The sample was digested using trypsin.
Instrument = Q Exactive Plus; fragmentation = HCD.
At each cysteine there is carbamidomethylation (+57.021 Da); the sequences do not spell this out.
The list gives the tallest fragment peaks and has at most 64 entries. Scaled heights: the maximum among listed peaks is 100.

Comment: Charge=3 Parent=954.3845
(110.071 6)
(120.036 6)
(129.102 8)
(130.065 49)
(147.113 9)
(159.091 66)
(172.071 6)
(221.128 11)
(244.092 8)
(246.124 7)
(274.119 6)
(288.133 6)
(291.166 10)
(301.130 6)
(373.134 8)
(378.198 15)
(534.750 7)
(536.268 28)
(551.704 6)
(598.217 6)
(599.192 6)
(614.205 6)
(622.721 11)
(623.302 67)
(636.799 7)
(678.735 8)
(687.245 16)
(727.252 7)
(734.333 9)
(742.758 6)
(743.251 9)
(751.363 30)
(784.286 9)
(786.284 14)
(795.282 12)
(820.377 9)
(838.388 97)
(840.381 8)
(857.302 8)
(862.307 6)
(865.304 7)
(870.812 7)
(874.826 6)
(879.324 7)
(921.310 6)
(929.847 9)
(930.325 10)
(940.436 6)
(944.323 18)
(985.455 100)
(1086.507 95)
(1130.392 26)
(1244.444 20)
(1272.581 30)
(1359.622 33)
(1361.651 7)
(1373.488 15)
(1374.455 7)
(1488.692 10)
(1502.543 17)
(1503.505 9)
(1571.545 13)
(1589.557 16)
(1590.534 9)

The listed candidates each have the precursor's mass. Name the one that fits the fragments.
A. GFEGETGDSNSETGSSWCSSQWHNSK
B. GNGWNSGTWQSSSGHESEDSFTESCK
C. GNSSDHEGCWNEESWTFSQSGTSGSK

Answer: C

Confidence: very high
Identified fragments:
imm. H	110.071
y(1)-H2O	129.102
y(1)	147.113
imm. W	159.091
b(2)	172.071
internal-NE	244.092
internal-SW-CO	246.124
internal-SW	274.119
internal-WT	288.133
y(3)	291.166
internal-WN	301.130
internal-NEE	373.134
y(4)	378.198
y(11)-H2O++	534.750
y(6)	536.268
b(6)	598.217
b(11)-NH3++	614.205
b(11)++	622.721
y(7)	623.302
y(12)++	636.799
b(12)-NH3++	678.735
b(12)++	687.245
b(7)	727.252
y(8)-NH3	734.333
b(13)-H2O++	742.758
b(13)-NH3++	743.251
y(8)	751.363
b(8)	784.286
b(14)-H2O++	786.284
b(14)++	795.282
y(9)-H2O	820.377
y(9)	838.388
b(15)-H2O++	879.324
b(16)-H2O++	929.847
b(16)-NH3++	930.325
b(9)	944.323
y(10)	985.455
y(11)	1086.507
b(10)	1130.392
b(11)	1244.444
y(12)	1272.581
y(13)	1359.622
b(12)	1373.488
b(13)	1502.543
b(14)-H2O	1571.545
b(14)	1589.557